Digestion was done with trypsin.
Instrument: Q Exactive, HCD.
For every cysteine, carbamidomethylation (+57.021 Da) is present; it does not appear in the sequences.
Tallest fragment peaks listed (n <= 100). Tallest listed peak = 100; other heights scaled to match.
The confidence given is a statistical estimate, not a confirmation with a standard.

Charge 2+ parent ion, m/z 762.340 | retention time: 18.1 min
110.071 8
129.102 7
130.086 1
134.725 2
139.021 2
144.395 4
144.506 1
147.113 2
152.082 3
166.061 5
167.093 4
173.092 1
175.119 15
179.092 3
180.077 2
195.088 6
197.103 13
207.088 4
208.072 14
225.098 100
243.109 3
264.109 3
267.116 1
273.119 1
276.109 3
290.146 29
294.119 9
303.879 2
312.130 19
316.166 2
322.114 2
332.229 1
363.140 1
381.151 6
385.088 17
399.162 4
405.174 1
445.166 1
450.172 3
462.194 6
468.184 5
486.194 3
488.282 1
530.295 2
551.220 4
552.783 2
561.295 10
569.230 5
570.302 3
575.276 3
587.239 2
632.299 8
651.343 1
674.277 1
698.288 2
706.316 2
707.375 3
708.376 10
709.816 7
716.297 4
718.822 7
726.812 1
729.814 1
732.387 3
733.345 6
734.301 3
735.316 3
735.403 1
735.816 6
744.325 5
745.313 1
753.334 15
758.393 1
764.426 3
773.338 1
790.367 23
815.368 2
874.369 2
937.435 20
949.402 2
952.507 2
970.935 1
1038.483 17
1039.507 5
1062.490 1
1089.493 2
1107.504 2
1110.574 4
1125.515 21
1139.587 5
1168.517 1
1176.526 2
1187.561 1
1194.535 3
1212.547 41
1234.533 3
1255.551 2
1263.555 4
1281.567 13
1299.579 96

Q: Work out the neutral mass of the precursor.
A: 1522.665 Da, the result of (m/z minus 1.00728) times 2.

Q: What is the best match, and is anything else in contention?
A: SHSSSTFGTGLGDDR - confident, 99%

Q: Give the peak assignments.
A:
y1+	175.119
y2+	290.146
y3+	405.174
y4+	462.194
y5+	575.276
y6+	632.299
y7+	733.345
y8+	790.367
y9+	937.435
y10+	1038.483
y11+	1125.515
y12+	1212.547
y13+	1299.579
y14++	718.822
b2+	225.098
b3+	312.130
b4+	399.162
b5+	486.194
b6+	587.239
b10+	949.402
b11+	1062.490
b13+	1234.533
y2-NH3+	273.119
y4-NH3+	445.166
y8-NH3+	773.338
y11-H2O+	1107.504
y12-H2O+	1194.535
y13-H2O+	1281.567
y14-H2O++	709.816
b2-H2O+	207.088
b3-H2O+	294.119
b4-H2O+	381.151
b5-H2O+	468.184
b6-H2O+	569.230
b7-H2O+	716.297
b9-H2O+	874.369
a2+	197.103
parent-H2O++	753.334
imm H	110.071